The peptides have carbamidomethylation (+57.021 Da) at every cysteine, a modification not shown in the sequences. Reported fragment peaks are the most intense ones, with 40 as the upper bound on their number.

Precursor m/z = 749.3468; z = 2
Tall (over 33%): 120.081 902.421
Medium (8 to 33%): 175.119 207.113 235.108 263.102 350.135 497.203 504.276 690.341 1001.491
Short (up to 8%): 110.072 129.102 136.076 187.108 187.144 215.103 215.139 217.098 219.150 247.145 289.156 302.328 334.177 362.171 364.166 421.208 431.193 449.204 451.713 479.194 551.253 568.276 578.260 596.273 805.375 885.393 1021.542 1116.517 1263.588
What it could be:
1. FSFDVPDADTIDR [0.99]
Modifications: none | Calculated monoisotopic mass: 1496.6783 Da | Precursor error: +0.5 ppm | Share of listed intensity explained: 88% | Backbone bonds with an ion: 8 of 12
Assignments:
- 120.081: immonium F
- 175.119: y1
- 187.108: internal DV-CO
- 187.144: internal TI-CO
- 207.113: a2
- 215.103: internal DV
- 215.139: internal TI
- 217.098: b2-H2O
- 235.108: b2
- 263.102: internal FD
- 350.135: internal SFD
- 362.171: internal FDV
- 364.166: b3-H2O
- 449.204: internal SFDV
- 451.713: y8^2
- 479.194: b4-H2O
- 497.203: b4
- 504.276: y4
- 568.276: a5
- 578.260: b5-H2O
- 596.273: b5
- 690.341: y6
- 805.375: y7
- 885.393: y8-NH3
- 902.421: y8
- 1001.491: y9
- 1116.517: y10
- 1263.588: y11

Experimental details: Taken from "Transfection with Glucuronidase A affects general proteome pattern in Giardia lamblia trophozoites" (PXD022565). Source organism: Giardia duodenalis assemblage B. Sample details: strain: WBC6; material: trophozoites; genotype: wild type (untransfected); medium: modified TYI-S-33. Peptides were produced with trypsin as the protease. Fragmentation by HCD; spectra measured on Q Exactive HF.